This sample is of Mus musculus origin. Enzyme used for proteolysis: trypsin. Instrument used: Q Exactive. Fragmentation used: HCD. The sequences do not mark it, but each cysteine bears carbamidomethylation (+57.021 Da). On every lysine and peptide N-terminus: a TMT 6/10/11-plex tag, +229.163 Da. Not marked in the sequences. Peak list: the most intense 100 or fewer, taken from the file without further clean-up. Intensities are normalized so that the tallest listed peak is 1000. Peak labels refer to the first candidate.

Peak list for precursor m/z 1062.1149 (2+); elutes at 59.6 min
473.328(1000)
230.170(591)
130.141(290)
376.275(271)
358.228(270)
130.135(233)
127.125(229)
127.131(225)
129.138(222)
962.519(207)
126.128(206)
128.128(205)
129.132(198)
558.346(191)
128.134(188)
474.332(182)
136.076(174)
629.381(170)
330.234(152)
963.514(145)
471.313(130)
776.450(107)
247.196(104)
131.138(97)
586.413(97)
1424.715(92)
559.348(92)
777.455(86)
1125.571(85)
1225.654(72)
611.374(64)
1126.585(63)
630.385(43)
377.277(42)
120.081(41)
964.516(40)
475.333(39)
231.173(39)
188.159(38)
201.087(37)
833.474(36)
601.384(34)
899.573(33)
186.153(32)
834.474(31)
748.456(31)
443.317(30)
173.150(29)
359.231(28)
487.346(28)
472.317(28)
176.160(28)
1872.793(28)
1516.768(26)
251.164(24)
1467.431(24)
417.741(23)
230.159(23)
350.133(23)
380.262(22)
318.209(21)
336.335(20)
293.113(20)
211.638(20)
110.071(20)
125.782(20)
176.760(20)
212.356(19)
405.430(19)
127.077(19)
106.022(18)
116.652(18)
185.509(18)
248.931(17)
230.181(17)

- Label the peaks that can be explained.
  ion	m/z
y2	473.328
whole tag	230.170
reporter	130.141
y1	376.275
b1	358.228
reporter	130.135
reporter	127.125
reporter	127.131
reporter	129.138
b7	962.519
reporter	126.128
reporter	128.128
reporter	129.132
b3	558.346
reporter	128.134
y2+i	474.332
Imm-Y	136.076
b4	629.381
a1	330.234
b7+i	963.514
b2	471.313
b5	776.450
reporter	131.138
y3	586.413
b11	1424.715
b3+i	559.348
b5+i	777.455
b8	1125.571
b4-18	611.374
b4+i	630.385
y1+i	377.277
Imm-F	120.081
b7+2i	964.516
y2+2i	475.333
whole tag+i	231.173
AE internal	201.087
b6	833.474
a4	601.384
y6	899.573
b6+i	834.474
a5	748.456
a2	443.317
b1+i	359.231
b2+i	472.317
GEY internal	350.133
EY internal	293.113

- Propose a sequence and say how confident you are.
  QLSAFGEYVAEILPK
Match confidence: 99%
Other candidates: none close